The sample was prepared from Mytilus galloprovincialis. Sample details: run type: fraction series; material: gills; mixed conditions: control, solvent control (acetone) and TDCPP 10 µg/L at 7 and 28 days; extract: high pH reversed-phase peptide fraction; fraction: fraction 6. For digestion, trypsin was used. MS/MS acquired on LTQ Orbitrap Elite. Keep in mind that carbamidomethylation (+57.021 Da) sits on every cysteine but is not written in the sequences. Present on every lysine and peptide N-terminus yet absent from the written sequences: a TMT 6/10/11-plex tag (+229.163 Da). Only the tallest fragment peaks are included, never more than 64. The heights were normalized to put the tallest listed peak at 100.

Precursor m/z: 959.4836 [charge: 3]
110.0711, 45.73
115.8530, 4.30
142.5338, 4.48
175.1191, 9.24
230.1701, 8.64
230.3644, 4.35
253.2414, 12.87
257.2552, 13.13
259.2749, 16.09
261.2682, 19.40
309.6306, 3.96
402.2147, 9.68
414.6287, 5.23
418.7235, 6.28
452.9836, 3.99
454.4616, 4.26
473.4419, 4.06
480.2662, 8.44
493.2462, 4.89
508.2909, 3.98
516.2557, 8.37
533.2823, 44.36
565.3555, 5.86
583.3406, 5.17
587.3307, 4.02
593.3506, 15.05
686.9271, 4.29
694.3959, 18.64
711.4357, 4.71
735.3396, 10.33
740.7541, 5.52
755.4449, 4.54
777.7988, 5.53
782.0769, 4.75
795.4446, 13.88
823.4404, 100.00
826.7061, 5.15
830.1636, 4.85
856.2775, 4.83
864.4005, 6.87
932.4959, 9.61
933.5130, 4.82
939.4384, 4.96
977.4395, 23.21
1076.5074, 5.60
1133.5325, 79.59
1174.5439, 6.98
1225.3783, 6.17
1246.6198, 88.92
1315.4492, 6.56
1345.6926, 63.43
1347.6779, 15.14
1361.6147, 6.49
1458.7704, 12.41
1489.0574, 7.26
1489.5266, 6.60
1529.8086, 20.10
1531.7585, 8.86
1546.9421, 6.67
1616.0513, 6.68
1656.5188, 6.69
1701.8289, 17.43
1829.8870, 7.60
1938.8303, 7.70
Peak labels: y1 +R 175.1191, y4 +NPF 533.2823, y6 +SD 735.3396, y8 +NQ 977.4395, y9 +V 1076.5074, y10 +G 1133.5325, y11 +I 1246.6198, y12 +V 1345.6926, y13 +L 1458.7704, y14 +A 1529.8086, b2 +SY 480.2662, b3 +I 593.3506, b4 +T 694.3959, b5 +E 823.4404, b12 1531.7585, y3-NH3 402.2147, y4-NH3 516.2557, a3 565.3555, a5 795.4446, imm(H) 110.0711, intact tag 230.1701
Best candidate: SYITEHSQGDALVIGVNQSDNPFR (99%)
Molecular formula: C122[13C]4H195N34[15N]O42
Calculated monoisotopic mass: 2875.4303 Da
Source protein: Guanine nucleotide-binding protein subunit gamma (MGAL_10B071212, A0A8B6FG57)
Position in protein: 35-58
Organism: Mytilus galloprovincialis
Precursor neutral mass: 2875.429 Da
Order taken from the database: S1-Y2, H6-D10, N17-Q18, S19-D20, N21-F23